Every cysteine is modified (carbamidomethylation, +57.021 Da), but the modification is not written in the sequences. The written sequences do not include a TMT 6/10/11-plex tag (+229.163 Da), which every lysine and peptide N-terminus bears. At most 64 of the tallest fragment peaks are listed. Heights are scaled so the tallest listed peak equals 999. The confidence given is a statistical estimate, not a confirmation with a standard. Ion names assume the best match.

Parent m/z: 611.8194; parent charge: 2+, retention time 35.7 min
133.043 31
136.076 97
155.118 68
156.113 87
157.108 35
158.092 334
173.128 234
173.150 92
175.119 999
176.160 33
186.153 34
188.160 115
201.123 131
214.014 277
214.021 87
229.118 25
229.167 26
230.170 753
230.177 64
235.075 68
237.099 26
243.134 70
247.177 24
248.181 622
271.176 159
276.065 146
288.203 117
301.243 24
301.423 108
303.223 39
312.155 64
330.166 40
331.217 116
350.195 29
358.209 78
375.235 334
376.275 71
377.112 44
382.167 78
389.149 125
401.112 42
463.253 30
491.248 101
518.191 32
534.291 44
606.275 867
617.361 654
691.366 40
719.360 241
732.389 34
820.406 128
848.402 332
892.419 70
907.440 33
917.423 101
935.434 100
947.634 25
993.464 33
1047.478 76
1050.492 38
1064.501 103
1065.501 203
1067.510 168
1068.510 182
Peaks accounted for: y1 +R (175.119) | y2 +L (288.203) | y3 +S (375.235) | y5 +LE (617.361) | y6 +D (732.389) | y7 +C (892.419) | b1 +T (331.217) | b2 +C (491.248) | b3 +D (606.275) | b4 +L (719.360) | b5 +E (848.402) | b6 +S (935.434) | y1-H2O (157.108) | y1-NH3 (158.092) | y2-NH3 (271.176) | y3-NH3 (358.209) | b6-H2O (917.423) | a1 (303.223) | a2 (463.253) | a4 (691.366) | a5 (820.406) | a6 (907.440) | int(SL-CO) (173.128) | int(SL) (201.123) | int(DL) (229.118) | int(LE) (243.134) | int(CD) (276.065) | int(LES-H2O) (312.155) | int(LES) (330.166) | int(CDL) (389.149) | int(CDLE) (518.191) | imm C(cam) (133.043) | cleaved tag (230.170)
First choice: TCDLESLR
P(correct): 0.99
Elemental formula: C47[13C]4H88N13[15N]O18S; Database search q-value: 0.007; Order taken from the database: none

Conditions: Sample species: Mus musculus. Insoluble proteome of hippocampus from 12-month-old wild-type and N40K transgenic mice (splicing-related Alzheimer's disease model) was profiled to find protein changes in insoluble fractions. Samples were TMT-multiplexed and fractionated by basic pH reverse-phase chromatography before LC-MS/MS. Sample details: run type: fraction series; material: hippocampus; time: 12 months of age; extract: RIPA-insoluble fraction (8 M urea, 2% SDS); tmt mix: wild type and N40K transgenic; fraction: 28. Peptides were produced with trypsin as the protease. Spectra were acquired by HCD fragmentation; the instrument was Q Exactive HF.